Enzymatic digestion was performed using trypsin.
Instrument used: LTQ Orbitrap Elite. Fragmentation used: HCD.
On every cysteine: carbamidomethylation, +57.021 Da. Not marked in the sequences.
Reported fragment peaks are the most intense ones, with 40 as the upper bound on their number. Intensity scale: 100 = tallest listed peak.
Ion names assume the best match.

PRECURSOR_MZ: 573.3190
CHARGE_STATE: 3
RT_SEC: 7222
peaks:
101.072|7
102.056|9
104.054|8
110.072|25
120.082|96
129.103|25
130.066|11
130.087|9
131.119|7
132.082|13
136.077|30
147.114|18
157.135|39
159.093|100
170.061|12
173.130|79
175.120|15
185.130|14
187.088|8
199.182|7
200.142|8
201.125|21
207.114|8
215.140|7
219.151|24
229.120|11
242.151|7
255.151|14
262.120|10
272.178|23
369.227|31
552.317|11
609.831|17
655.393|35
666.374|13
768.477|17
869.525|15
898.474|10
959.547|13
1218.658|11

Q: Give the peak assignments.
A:
y1 +R: 175.12
y3 +PP: 369.23
y6 +GTK: 655.39
y7 +L: 768.48
y8 +T: 869.53
y10 2+ +SF: 552.32
y11 +D: 1218.66
y11 2+: 609.83
y12 2+ +L: 666.37
b2 +SL: 201.13
a2: 173.13
int. TL: 215.14
int. LD: 229.12
Imm-F: 120.08
Imm-W: 159.09

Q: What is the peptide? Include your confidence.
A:
1. SLWLDSFTLGTKPPR (near certain)

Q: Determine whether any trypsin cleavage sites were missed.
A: The peptide contains none.

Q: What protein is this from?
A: Tricalbin (TCB1, A0A1D8PEY6), residues 252 to 266.

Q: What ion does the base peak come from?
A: m/z 159.093 is identified as Imm-W, representing the immonium ion of tryptophan.

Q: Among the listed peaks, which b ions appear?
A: b2.